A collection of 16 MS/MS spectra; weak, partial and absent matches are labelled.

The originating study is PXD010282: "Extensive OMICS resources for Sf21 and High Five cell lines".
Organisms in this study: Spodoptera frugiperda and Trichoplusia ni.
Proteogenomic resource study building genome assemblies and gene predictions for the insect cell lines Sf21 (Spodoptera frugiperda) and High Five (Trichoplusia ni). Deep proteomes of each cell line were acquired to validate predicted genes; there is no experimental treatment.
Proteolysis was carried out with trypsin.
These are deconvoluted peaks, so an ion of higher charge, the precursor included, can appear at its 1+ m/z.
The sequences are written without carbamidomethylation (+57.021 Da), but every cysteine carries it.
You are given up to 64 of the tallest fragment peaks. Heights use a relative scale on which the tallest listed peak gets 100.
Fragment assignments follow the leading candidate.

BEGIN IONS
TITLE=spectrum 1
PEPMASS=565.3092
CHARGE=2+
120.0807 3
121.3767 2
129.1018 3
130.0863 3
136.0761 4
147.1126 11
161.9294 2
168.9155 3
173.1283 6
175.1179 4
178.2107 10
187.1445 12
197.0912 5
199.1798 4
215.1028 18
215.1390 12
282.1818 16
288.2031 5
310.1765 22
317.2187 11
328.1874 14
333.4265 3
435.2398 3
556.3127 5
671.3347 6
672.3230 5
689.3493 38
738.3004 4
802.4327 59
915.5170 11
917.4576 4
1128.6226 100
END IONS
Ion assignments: none
Peptide call: no reliable match

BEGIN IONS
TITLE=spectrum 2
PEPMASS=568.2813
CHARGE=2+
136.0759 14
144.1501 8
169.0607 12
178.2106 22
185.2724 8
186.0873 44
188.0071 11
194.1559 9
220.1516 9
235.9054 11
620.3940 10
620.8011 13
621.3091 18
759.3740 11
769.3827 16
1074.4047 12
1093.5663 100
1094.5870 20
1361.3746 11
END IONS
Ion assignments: none
Peptide call: no reliable match

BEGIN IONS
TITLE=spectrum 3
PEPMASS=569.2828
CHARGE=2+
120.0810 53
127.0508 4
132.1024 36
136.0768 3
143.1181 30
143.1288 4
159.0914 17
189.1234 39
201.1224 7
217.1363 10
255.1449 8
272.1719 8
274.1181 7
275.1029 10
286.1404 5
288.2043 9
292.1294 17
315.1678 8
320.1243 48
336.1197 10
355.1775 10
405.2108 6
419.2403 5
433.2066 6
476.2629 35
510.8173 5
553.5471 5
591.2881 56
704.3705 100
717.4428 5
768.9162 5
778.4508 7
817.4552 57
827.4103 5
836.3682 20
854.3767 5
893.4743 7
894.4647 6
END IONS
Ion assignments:
- 132.1024: y1
- 136.0768: imm Y
- 159.0914: imm W
- 189.1234: y2
- 274.1181: b2
- 355.1775: b3-H2O
- 836.3682: b7
Peptide call: WSVQYGDLGL, fair, 80%

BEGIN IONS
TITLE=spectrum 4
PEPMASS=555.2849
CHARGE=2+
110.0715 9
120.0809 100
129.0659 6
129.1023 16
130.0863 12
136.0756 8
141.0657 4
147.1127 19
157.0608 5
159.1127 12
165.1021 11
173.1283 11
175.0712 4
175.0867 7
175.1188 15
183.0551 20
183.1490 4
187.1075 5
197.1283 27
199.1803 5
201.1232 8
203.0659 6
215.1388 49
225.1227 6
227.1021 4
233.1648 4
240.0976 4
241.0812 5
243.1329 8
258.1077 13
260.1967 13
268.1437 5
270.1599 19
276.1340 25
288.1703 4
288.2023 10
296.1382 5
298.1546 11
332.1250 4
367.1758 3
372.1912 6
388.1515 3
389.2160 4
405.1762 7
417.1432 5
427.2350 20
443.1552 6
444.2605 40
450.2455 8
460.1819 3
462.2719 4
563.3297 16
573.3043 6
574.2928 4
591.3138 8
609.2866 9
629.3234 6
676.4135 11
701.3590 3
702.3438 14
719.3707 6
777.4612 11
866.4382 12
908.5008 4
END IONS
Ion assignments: none
Peptide call: unidentified

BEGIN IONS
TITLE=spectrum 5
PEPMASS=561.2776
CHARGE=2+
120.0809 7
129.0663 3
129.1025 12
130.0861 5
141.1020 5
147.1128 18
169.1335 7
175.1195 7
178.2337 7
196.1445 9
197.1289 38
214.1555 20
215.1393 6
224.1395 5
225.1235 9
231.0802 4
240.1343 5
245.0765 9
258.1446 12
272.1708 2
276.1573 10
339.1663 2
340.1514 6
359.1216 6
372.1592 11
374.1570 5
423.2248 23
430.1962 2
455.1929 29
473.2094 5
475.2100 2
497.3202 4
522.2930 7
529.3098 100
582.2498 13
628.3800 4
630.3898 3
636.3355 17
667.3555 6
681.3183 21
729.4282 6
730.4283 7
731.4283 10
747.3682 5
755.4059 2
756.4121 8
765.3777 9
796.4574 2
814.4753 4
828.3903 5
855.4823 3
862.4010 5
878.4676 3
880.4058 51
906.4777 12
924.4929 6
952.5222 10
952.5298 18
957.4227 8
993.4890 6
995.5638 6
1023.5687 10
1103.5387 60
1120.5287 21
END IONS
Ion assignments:
- 120.0809: imm F
- 129.1025: y1-H2O
- 130.0861: y1-NH3
- 147.1128: y1
- 214.1555: a2
- 224.1395: b2-H2O
- 225.1235: b2-NH3
- 258.1446: y2-H2O
- 276.1573: y2
- 339.1663: b3-H2O
- 340.1514: b3-NH3
- 359.1216: int(DEN)
- 423.2248: y3
- 522.2930: y4
- 582.2498: b5-H2O
- 636.3355: y5
- 681.3183: b6-H2O
- 747.3682: y6-H2O
- 765.3777: y6
- 828.3903: b7-H2O
- 862.4010: y7-H2O
- 880.4058: y7
- 993.4890: y8
Peptide call: QIDENVFEK, firm, 99%
Precursor mass error: +0.5 ppm
Order taken from the database: none

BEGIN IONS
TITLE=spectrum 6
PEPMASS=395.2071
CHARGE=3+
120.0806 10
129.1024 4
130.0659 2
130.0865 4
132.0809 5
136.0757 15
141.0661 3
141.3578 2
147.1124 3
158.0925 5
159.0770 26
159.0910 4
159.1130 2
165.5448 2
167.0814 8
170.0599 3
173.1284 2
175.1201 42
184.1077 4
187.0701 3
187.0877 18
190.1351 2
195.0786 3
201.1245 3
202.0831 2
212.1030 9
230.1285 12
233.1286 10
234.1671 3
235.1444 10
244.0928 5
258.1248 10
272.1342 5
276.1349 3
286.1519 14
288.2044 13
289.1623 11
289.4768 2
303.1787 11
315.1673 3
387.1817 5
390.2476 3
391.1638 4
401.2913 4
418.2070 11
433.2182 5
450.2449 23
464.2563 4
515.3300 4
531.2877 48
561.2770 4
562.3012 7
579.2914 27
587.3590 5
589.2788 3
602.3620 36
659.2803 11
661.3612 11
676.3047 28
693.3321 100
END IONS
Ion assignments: none
Peptide call: unknown

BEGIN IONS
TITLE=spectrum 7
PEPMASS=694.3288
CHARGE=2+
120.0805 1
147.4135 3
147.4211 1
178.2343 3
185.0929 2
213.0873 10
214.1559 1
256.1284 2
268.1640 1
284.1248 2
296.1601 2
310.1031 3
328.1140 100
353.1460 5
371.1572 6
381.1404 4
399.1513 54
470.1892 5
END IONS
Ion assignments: none
Peptide call: not identified

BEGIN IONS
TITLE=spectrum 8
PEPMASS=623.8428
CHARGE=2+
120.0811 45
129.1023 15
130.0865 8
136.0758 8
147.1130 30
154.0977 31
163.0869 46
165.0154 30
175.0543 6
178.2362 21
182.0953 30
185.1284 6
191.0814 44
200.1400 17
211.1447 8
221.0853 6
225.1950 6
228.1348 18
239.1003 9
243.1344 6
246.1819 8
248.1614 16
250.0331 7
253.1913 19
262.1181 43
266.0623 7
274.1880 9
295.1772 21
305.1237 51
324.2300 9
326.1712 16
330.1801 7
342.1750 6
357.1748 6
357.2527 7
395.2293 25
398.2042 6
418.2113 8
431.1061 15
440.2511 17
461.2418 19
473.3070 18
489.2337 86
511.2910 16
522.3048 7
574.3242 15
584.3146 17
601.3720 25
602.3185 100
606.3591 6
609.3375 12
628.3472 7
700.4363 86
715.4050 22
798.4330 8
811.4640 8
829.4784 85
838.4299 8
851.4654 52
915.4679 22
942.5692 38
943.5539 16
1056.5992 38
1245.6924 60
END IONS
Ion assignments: none
Peptide call: no confident match

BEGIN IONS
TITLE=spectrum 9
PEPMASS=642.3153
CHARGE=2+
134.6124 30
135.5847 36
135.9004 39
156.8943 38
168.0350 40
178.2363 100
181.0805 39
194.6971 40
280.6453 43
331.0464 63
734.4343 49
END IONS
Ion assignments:
- 734.4343: y6
Peptide call: NQFCCSKLVK, speculative, 35%

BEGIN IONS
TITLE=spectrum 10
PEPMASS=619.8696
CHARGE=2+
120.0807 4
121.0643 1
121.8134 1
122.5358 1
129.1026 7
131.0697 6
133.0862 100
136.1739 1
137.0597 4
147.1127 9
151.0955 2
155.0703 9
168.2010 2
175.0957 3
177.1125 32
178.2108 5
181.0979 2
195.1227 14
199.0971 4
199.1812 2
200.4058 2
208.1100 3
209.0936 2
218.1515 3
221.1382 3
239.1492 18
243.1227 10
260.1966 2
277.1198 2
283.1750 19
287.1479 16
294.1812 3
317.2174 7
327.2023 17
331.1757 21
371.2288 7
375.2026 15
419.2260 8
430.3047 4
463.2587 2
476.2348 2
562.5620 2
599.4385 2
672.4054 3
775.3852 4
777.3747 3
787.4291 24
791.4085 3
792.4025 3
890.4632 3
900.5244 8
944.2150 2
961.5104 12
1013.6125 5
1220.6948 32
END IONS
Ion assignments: none
Peptide call: unassigned

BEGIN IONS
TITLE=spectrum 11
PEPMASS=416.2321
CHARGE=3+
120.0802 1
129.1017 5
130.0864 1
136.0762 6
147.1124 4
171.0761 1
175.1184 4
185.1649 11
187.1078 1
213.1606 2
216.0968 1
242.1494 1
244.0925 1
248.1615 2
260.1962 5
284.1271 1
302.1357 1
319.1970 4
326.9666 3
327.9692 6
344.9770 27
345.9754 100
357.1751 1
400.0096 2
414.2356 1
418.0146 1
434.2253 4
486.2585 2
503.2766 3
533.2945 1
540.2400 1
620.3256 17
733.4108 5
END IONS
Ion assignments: none
Peptide call: no peptide assigned

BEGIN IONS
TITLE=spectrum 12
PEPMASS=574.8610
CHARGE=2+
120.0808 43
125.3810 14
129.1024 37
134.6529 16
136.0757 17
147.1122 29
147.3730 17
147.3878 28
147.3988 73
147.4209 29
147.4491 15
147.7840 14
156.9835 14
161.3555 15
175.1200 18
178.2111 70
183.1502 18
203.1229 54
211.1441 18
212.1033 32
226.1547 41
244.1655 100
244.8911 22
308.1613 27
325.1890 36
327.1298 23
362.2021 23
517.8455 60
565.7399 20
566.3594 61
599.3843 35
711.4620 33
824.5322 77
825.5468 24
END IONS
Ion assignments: none
Peptide call: not identified

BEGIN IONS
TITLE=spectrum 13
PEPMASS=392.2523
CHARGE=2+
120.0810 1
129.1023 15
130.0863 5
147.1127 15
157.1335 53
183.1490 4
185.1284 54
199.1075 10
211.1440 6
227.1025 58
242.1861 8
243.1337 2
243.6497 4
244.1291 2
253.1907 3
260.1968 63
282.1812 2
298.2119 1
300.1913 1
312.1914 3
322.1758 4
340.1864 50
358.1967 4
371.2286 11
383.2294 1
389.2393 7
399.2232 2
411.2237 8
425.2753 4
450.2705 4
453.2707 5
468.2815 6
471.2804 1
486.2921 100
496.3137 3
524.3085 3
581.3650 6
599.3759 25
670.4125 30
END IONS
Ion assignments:
- 129.1023: y1-H2O
- 130.0863: y1-NH3
- 147.1127: y1
- 157.1335: a2
- 183.1490: int(LP-CO)
- 185.1284: b2
- 199.1075: int(PE-CO)
- 211.1440: int(LP)
- 227.1025: int(PE)
- 242.1861: y2-H2O
- 243.1337: int(EL)
- 243.6497: y4++
- 260.1968: y2
- 282.1812: int(ALP)
- 298.2119: b3
- 300.1913: y5++
- 322.1758: int(LPE-H2O)
- 340.1864: int(LPE)
- 371.2286: y3-H2O
- 389.2393: y3
- 411.2237: int(ALPE)
- 453.2707: int(LPEL)
- 468.2815: y4-H2O
- 486.2921: y4
- 496.3137: a5
- 524.3085: b5
- 581.3650: y5-H2O
- 599.3759: y5
- 670.4125: y6
Peptide call: IALPELK, good, 95%
Precursor mass error: -0.2 ppm
Order taken from the database: none

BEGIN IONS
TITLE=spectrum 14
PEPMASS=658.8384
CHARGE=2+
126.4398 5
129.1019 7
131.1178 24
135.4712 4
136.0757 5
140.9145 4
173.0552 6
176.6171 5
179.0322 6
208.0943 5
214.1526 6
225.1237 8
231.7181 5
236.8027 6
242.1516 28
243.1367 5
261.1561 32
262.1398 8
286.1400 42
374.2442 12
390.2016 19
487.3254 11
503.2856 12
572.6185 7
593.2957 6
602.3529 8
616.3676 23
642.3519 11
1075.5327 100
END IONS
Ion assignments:
- 129.1019: y1-H2O
- 173.0552: int(DG)
- 225.1237: b2-NH3
- 242.1516: b2
- 390.2016: y3
- 503.2856: y4
- 593.2957: y11-H2O++
- 602.3529: y5
- 1075.5327: y10
Peptide call: LQSDGDVVINEK, good, 90%
Precursor mass error: +0.2 ppm
Order taken from the database: L1-Q2, S3-V7, N10-K12

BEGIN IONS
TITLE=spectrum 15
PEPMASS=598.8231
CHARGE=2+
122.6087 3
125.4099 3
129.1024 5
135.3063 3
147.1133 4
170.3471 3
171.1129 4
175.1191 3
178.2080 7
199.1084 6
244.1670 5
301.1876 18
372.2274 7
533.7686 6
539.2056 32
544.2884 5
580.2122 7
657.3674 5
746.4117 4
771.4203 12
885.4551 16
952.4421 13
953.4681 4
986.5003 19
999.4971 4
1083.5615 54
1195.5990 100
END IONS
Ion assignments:
- 175.1191: y1
- 533.7686: y10-NH3++
- 544.2884: y5
- 657.3674: y6
- 771.4203: y7
- 885.4551: y8
- 986.5003: y9
- 1083.5615: y10
Peptide call: IPTNNLTNGPR, firm, 99%
Precursor mass error: +0.6 ppm
Order taken from the database: T7-P10

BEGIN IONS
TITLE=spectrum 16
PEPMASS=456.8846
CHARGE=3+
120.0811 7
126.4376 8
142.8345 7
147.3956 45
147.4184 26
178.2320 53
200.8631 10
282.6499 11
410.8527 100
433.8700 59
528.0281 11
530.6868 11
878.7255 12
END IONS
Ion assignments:
- 120.0811: imm F
- 282.6499: y5++
Peptide call: NVQGSGFDDKSSK, tentative, 55%